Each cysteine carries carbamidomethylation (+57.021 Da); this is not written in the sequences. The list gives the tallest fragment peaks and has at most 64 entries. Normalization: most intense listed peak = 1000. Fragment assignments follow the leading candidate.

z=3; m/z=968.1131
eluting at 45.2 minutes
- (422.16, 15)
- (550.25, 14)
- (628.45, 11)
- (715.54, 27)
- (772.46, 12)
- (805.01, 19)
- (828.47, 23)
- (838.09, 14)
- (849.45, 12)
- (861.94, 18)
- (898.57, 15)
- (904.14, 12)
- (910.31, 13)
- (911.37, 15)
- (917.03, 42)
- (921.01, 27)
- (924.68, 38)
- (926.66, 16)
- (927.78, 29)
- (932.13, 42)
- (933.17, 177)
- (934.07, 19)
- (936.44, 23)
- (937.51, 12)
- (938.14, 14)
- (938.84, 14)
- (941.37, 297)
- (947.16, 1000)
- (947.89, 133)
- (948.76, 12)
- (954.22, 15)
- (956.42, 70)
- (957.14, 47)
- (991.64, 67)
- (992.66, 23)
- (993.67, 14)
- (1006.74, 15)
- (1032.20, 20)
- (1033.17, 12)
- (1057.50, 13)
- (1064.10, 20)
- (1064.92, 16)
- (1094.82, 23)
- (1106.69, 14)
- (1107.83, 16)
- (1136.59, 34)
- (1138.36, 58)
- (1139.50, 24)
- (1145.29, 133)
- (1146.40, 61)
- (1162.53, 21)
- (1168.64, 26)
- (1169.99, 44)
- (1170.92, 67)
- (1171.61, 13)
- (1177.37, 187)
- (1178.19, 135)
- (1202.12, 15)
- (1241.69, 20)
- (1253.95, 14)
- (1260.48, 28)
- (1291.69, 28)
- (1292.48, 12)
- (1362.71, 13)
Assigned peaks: no assignments
Candidate: no reliable match

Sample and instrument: The sample comes from Staphylococcus aureus. Sample details: genotype: srtA deletion; treatment: albumin bait; extract: albumin pull-down. Peptides were produced with trypsin as the protease. Data were collected with CID fragmentation on LTQ Orbitrap Elite. Fragment tolerance: 0.5 m/z.